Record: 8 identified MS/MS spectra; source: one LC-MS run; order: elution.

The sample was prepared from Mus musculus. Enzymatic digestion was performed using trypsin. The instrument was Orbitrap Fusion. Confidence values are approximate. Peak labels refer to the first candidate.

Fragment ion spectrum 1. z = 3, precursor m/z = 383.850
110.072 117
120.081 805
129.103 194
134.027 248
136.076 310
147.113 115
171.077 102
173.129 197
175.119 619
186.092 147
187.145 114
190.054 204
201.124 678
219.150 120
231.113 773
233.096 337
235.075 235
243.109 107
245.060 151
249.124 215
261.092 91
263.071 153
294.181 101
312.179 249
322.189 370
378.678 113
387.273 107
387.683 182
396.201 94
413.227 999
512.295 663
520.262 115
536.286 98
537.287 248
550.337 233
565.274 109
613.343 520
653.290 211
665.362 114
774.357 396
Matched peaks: 110.072 (immonium H), 120.081 (immonium F), 173.129 (internal TV-CO), 175.119 (y1), 201.124 (internal TV), 233.096 (internal VC[+58.0055]-CO), 235.075 (internal C[+58.0055]T-CO), 245.060 (internal C[+58.0055]T-H2O), 249.124 (a2), 261.092 (internal VC[+58.0055]), 263.071 (internal C[+58.0055]T), 312.179 (y2), 378.678 (y6-H2O++), 387.683 (y6++), 396.201 (y3-NH3), 413.227 (y3), 512.295 (y4), 613.343 (y5), 774.357 (y6)
Proposed peptide: EFVC[+58.0055]TVTHR
Assignment confidence: highly likely, 90%
Close rivals: none found
Neutral mass: 1148.528 Da

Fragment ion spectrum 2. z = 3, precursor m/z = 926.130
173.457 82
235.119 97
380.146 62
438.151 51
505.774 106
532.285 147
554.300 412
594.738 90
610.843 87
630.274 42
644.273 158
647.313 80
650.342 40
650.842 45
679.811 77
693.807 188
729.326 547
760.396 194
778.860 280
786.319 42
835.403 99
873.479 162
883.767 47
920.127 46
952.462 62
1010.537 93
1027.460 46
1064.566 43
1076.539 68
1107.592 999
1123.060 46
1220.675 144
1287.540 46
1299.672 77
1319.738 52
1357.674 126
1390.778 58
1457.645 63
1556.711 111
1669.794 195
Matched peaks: 235.119 (internal PH), 505.774 (y10++), 532.285 (y6), 554.300 (y11++), 594.738 (b9++), 610.843 (y12++), 644.273 (b10++), 647.313 (y7), 693.807 (b11++), 729.326 (b12++), 760.396 (y8), 778.860 (b13++), 835.403 (b14++), 873.479 (y9), 920.127 (parent-H2O+++), 952.462 (b16++), 1010.537 (y10), 1027.460 (b8), 1064.566 (y20++), 1107.592 (y11), 1123.060 (b19++), 1220.675 (y12), 1287.540 (b10), 1319.738 (y13), 1390.778 (y14), 1457.645 (b12), 1556.711 (b13), 1669.794 (b14)
Proposed peptide: KTC[+58.0055]EEHQLC[+58.0055]VVAVLPHILDTGAAGR
Assignment confidence: highly likely, 90%
Close rivals: none found
Neutral mass: 2775.368 Da

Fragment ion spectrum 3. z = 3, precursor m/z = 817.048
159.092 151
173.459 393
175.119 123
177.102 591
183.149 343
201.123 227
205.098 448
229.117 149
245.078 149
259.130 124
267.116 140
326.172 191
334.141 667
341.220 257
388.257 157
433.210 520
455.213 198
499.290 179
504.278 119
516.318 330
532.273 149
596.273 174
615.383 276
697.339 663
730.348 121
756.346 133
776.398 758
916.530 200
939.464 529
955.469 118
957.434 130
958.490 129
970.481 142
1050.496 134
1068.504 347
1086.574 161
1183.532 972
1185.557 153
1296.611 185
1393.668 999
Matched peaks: 177.102 (a2), 201.123 (internal EV-CO), 205.098 (b2), 229.117 (internal EV), 245.078 (internal DE), 326.172 (internal PID), 334.141 (b3), 388.257 (y3), 433.210 (b4), 455.213 (internal EPID), 499.290 (y4-NH3), 504.278 (a5), 516.318 (y4), 532.273 (b5), 615.383 (y5), 697.339 (y11++), 776.398 (y6), 939.464 (y7), 1050.496 (y8-H2O), 1068.504 (y8), 1183.532 (y9), 1296.611 (y10), 1393.668 (y11)
Proposed peptide: GFEVVYMTEPIDEYC[+58.0055]VQQLK
Assignment confidence: highly likely, 90%
Close rivals: none found
Neutral mass: 2448.122 Da

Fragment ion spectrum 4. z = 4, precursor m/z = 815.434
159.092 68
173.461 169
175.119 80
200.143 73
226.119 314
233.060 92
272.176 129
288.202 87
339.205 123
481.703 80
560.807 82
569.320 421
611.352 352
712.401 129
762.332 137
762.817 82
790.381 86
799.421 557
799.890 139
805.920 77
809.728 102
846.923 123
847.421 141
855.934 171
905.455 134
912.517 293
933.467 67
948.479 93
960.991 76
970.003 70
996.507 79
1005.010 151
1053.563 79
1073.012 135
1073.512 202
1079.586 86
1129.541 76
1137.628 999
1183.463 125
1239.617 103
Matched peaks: 175.119 (y1), 226.119 (internal PQ), 233.060 (b2), 288.202 (y2), 339.205 (internal LPQ), 560.807 (y10-NH3++), 569.320 (y10++), 611.352 (y5), 712.401 (y6), 790.381 (b16-H2O++), 846.923 (b17-H2O++), 847.421 (b17-NH3++), 855.934 (b17++), 905.455 (b18++), 912.517 (y8), 996.507 (b20-NH3++), 1005.010 (b20++), 1137.628 (y10)
Proposed peptide: C[+58.0055]AATNAAGTTQSHVLLLVQALPQISTPPEIR
Assignment confidence: highly likely, 90%
Close rivals: none found
Neutral mass: 3257.707 Da

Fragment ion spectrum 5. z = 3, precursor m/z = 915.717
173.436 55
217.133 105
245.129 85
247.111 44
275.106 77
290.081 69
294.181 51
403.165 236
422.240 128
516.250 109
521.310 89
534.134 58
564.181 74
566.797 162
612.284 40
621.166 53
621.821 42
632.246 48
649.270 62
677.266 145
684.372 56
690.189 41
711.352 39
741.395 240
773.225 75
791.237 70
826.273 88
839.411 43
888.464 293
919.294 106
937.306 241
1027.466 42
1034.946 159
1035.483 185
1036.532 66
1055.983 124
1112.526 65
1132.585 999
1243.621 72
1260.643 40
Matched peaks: 217.133 (internal PF-CO), 245.129 (internal PF), 247.111 (a2), 275.106 (b2), 290.081 (internal C[+58.0055]Q), 294.181 (y2), 403.165 (b3), 422.240 (y4), 516.250 (b4), 521.310 (y5), 534.134 (internal PGC[+58.0055]GC[+58.0055]), 564.181 (internal C[+58.0055]QLC[+58.0055]), 566.797 (y10++), 612.284 (internal PFFGY), 621.166 (internal PGC[+58.0055]GC[+58.0055]S), 649.270 (a5), 677.266 (b5), 684.372 (y6), 711.352 (internal PFFGYV), 741.395 (y7), 888.464 (y8), 1034.946 (y19++), 1132.585 (y10), 1243.621 (y11-NH3), 1260.643 (y11)
Proposed peptide: LC[+58.0055]QLC[+58.0055]PGC[+58.0055]GC[+58.0055]SSTQPFFGYVGAFK
Assignment confidence: highly likely, 90%
Close rivals: none found
Neutral mass: 2744.129 Da

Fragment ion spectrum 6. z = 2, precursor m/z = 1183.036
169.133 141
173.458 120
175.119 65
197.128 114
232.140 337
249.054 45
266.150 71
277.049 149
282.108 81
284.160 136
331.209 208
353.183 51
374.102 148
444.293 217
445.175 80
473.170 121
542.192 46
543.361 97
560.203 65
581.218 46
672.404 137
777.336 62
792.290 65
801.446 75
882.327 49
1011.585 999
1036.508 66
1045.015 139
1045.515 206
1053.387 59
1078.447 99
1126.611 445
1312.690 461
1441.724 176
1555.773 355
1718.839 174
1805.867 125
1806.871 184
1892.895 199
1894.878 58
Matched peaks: 169.133 (internal PV-CO), 175.119 (y1), 197.128 (internal PV), 232.140 (y2), 249.054 (a2), 266.150 (internal PVS-H2O), 277.049 (b2), 284.160 (internal PVS), 331.209 (y3), 374.102 (b3), 444.293 (y4), 445.175 (a4), 473.170 (b4), 542.192 (b5-H2O), 543.361 (y5), 560.203 (b5), 672.404 (y6), 792.290 (b7-H2O), 801.446 (y7), 1011.585 (y9), 1036.508 (y18-NH3++), 1045.015 (y18++), 1045.515 (y18++ 13C), 1053.387 (b9), 1126.611 (y10), 1312.690 (y11), 1441.724 (y12), 1555.773 (y13), 1718.839 (y14), 1805.867 (y15), 1806.871 (y15 13C), 1892.895 (y16)
Proposed peptide: DC[+58.0055]PVSSYNEWDPLEEVIVGR
Assignment confidence: highly likely, 90%
Close rivals: none found
Neutral mass: 2364.057 Da

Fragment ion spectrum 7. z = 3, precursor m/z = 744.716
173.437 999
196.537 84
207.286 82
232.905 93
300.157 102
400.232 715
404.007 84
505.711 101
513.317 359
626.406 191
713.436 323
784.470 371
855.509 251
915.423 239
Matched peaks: 300.157 (internal IAD), 400.232 (y4), 513.317 (y5), 626.406 (y6), 713.436 (y7), 784.470 (y8), 855.509 (y9), 915.423 (b9)
Proposed peptide: AC[+58.0055]NLDVAGIIADYAASLLPAGR
Assignment confidence: highly likely, 90%
Close rivals: none found
Neutral mass: 2231.126 Da

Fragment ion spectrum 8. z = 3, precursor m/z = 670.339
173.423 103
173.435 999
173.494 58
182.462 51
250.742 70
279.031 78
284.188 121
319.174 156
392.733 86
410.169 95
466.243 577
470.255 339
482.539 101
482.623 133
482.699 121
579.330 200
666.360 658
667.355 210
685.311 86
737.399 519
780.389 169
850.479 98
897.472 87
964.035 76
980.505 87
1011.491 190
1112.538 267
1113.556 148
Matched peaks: 319.174 (y3), 410.169 (b5-H2O), 466.243 (y4), 579.330 (y5), 666.360 (y6), 667.355 (y6 13C), 685.311 (b8), 737.399 (y7), 780.389 (b9-H2O), 850.479 (y8), 897.472 (b10), 980.505 (b11-H2O), 1011.491 (y9), 1112.538 (y10), 1113.556 (y10 13C)
Proposed peptide: DGPSAGVTIVTC[+58.0055]LASLFSGR
Assignment confidence: highly likely, 90%
Close rivals: none found
Neutral mass: 2007.995 Da